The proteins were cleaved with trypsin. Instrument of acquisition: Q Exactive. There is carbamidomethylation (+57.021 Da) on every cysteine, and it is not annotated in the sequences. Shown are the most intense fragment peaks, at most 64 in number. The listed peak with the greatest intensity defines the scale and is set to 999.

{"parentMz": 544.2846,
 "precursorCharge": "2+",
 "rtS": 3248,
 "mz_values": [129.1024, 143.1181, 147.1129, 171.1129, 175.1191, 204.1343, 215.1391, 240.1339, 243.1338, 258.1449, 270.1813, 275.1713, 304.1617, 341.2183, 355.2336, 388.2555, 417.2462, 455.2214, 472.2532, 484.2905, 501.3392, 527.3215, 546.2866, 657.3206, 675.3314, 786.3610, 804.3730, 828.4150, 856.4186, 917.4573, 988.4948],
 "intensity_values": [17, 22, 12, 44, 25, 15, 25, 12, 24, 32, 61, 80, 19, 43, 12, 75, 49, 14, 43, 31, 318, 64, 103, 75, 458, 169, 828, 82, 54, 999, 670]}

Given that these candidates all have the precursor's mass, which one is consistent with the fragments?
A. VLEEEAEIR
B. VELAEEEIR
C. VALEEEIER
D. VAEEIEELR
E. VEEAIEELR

Candidate C. The b and y ion matches total 3 for A, 5 for B, 9 for C, 6 for D and 4 for E.

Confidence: 99%
What each peak is:
| m/z | ion |
|---|---|
| 917.46 | y7 |
| 804.37 | y6 |
| 988.49 | y8 |
| 675.33 | y5 |
| 786.36 | y6-H2O |
| 546.29 | y4 |
| 657.32 | y5-H2O |
| 417.25 | y3 |
| 171.11 | b2 |
| 175.12 | y1 |
| 215.14 | internal LE-CO |
| 243.13 | internal LE |
| 143.12 | a2 |
| 304.16 | y2 |